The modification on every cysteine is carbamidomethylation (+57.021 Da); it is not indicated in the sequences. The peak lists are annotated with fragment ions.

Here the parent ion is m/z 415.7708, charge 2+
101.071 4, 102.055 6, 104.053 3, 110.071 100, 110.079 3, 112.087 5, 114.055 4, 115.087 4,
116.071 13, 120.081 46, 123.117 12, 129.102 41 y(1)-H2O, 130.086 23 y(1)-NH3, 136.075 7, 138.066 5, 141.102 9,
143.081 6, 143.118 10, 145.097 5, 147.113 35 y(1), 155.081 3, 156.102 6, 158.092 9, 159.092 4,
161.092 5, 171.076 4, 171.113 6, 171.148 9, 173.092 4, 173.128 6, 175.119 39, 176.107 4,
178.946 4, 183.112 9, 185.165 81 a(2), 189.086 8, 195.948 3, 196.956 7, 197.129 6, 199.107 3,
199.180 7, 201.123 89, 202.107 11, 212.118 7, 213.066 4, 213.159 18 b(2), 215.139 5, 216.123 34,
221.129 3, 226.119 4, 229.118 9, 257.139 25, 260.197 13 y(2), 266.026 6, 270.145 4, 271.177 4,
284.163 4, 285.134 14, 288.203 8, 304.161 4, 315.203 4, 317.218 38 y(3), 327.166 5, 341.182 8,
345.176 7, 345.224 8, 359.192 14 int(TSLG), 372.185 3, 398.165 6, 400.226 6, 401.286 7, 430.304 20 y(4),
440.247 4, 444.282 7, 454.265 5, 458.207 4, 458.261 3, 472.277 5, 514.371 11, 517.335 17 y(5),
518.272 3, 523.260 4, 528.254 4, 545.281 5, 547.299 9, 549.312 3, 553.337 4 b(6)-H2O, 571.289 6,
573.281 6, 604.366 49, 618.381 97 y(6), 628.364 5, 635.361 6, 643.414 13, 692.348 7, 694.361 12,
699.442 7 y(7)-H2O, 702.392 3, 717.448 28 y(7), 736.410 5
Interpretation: IVTSLGLK (prob. 99%)
Modifications: none | Calculated monoisotopic mass: 829.5273 Da | Precursor error: -0.3 ppm | Explained intensity: 34% | Cleavages seen: 7 of 7 | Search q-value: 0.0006

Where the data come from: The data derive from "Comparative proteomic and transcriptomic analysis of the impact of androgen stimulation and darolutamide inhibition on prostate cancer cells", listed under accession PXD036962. Sample species: Homo sapiens. Sample details: strain: VCaP; material: prostate cancer cell line. Digestion enzyme: trypsin. Recorded with HCD fragmentation (instrument: Q Exactive Plus).